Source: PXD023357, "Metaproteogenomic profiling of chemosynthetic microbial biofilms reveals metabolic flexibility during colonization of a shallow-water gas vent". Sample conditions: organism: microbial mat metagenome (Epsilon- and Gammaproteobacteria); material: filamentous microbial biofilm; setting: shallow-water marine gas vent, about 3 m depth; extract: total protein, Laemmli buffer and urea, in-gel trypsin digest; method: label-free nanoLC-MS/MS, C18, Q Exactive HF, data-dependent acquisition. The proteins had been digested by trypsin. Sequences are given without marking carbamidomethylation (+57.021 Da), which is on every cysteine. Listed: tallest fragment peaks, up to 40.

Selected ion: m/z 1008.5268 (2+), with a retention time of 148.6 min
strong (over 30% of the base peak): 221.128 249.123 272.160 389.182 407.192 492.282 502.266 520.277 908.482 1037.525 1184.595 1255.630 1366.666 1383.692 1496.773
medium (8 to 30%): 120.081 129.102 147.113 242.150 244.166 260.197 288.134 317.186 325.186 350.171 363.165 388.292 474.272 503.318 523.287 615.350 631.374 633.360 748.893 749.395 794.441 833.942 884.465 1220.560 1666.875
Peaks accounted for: 147.113 is y1 +K | 260.197 is y2 +L | 388.292 is y3 +K | 503.318 is y4 +D | 631.374 is y5 +Q | 794.441 is y6 +Y | 908.482 is y7 +N | 1037.525 is y8 +E | 1184.595 is y9 +F | 1255.630 is y10 +A | 1383.692 is y11 +Q | 1496.773 is y12 +I | 748.893 is y12(2+) | 1666.875 is y14 +GI | 833.942 is y14(2+) | 884.465 is y15(2+) +T | 249.123 is b2 +TF | 350.171 is b3 +T | 407.192 is b4 +G | 520.277 is b5 +I | 633.360 is b6 +I | 129.102 is y1-H2O | 1366.666 is y11-NH3 | 389.182 is b4-H2O | 502.266 is b5-H2O | 615.350 is b6-H2O | 221.128 is a2 | 492.282 is a5 | 242.150 is int IQ | 272.160 is int TGI | 120.081 is immonium F | 749.395 is y12(2+) M+1
Plausible peptides: {"TFTGIIQAFENYQDKLK": "high"}
Elemental formula: C93H142N22O28 | Monoisotopic mass: 2015.0364 Da | Error: +1.3 ppm | Cleavages seen: 15 of 16